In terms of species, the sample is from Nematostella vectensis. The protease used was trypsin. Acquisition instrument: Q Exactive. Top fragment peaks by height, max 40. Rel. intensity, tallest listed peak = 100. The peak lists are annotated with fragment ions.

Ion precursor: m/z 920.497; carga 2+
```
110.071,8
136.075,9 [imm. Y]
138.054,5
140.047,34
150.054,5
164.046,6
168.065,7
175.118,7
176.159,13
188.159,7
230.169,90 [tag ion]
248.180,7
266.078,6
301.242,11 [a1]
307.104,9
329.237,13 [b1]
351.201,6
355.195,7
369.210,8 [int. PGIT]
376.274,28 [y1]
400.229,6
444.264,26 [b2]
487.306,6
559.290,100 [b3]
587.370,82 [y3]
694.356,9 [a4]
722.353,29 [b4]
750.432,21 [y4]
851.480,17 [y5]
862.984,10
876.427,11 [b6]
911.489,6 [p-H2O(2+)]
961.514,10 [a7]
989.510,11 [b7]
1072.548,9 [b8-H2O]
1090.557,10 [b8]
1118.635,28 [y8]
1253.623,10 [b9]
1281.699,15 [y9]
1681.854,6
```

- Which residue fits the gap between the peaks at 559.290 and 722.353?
  Observed 163.063, residue mass 163.063, matched to tyrosine (Y).

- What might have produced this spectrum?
  - [TMT6plex]-VDDYPGITYPNK[TMT6plex]: confident, 99%